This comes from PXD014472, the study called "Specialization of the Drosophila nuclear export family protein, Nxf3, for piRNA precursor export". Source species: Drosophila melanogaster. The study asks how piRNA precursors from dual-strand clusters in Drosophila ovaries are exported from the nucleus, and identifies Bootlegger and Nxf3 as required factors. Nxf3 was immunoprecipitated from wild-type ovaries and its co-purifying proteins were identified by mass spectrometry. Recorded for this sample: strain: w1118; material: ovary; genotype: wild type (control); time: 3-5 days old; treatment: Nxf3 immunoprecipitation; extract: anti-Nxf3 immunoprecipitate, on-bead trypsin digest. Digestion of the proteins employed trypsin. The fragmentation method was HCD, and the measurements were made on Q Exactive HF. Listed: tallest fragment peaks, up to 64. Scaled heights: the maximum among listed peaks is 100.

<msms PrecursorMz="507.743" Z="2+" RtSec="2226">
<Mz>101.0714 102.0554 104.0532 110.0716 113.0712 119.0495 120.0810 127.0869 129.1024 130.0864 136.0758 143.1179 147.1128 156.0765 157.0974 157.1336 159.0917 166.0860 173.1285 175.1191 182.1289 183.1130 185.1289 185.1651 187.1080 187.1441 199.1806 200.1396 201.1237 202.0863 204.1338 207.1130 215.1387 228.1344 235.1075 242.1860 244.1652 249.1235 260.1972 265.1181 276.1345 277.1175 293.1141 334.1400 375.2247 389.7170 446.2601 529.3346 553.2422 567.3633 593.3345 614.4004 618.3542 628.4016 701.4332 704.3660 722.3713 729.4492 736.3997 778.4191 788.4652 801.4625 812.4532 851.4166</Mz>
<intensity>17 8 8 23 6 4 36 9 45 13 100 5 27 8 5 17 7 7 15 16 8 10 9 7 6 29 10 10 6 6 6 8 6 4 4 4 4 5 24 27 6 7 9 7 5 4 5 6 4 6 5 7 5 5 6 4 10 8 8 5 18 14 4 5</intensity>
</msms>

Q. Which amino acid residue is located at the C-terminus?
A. Lysine (K).

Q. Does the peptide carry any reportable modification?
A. No reportable modification.

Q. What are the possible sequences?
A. YEEFADLK - 0.99

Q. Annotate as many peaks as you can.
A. 102.06: immonium E; 120.08: immonium F; 129.10: y1-H2O+; 130.09: y1-NH3+; 136.08: immonium Y; 147.11: y1+; 242.19: y2-H2O+; 260.20: y2+; 265.12: a2+; 293.11: b2+; 334.14: int(FAD); 375.22: y3+; 446.26: y4+; 593.33: y5+; 704.37: y6-H2O+; 722.37: y6+; 851.42: y7+